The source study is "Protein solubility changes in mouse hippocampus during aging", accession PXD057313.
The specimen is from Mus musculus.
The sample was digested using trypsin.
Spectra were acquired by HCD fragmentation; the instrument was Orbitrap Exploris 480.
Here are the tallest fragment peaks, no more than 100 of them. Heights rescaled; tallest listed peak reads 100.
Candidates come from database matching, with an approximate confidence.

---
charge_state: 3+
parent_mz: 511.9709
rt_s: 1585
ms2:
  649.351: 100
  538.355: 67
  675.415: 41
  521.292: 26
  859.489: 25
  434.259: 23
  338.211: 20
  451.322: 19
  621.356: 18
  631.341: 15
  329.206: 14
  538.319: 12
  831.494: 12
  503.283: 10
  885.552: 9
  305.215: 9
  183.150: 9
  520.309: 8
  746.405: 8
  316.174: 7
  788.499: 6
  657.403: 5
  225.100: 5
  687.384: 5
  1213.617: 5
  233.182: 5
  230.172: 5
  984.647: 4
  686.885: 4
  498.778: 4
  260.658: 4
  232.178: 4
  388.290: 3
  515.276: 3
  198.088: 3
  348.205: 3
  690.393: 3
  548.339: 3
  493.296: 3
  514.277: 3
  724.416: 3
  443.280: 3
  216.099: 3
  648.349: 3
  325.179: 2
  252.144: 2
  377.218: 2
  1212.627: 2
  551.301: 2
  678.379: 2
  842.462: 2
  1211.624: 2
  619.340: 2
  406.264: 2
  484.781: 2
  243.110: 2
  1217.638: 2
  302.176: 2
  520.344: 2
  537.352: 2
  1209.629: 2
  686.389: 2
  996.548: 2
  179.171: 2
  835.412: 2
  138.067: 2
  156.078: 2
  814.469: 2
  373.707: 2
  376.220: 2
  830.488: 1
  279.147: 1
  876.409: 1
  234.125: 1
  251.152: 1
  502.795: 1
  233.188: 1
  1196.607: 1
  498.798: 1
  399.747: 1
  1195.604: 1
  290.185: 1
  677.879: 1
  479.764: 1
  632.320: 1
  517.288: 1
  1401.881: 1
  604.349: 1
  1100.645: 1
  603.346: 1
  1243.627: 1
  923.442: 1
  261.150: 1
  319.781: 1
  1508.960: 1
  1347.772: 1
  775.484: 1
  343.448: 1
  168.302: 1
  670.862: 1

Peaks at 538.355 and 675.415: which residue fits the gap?
The distance between the peaks is 137.060, which fits the residue mass of histidine (H), 137.059.

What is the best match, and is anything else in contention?
[+304.2071]-ESQPLHSK[+304.2071] (0.99)

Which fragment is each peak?
mz,ion
198.088,internal-SQ-H2O
216.099,internal-SQ
225.100,internal-HS
251.152,internal-LH
305.215,intact tag
329.206,y3-H2O^2
338.211,y3^2
348.205,internal-PLH
406.264,a1
434.259,b1
443.280,y5^2
451.322,y1
493.296,a2
498.778,b6^2
498.798,y6-NH3^2
503.283,b2-H2O
520.344,y2-H2O
521.292,b2
538.355,y2
621.356,a3
631.341,b3-H2O
632.320,b3-NH3
649.351,b3
657.403,y3-H2O
675.415,y3
746.405,b4
788.499,y4
831.494,a5
842.462,b5-NH3
859.489,b5
885.552,y5
996.548,b6
1100.645,y7

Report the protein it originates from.
Signal-induced proliferation-associated 1-like protein 3 (Sipa1l3, G3X9J0), residues 1118 to 1125.